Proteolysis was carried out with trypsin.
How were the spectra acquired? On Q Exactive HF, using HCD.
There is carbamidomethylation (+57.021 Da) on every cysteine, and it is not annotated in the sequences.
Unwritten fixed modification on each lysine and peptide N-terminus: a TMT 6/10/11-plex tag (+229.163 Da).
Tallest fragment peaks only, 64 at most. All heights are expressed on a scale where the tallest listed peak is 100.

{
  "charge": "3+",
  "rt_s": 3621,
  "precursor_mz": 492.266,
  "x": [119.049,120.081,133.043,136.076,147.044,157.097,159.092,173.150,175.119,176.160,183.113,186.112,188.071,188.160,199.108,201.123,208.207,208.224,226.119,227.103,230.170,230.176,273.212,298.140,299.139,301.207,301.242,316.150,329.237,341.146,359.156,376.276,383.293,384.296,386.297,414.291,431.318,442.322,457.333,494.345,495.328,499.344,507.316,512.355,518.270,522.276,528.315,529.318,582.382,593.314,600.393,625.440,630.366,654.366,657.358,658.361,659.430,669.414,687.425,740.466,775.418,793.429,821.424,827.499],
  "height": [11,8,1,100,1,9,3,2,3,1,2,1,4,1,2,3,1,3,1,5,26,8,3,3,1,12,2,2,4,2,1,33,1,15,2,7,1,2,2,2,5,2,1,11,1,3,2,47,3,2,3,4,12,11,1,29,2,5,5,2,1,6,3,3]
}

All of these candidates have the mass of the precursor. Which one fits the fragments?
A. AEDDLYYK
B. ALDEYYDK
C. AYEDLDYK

B: ALDEYYDK. b and y ions matched: 2 for A, 7 for B and 5 for C.

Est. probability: 95%
What each peak is:
mz,ion
376.28,y1
654.37,y3
301.21,b1
414.29,b2
529.32,b3
658.36,b4
821.42,b5
273.21,a1
386.30,a2
630.37,a4
793.43,a5
136.08,imm Y
230.17,whole tag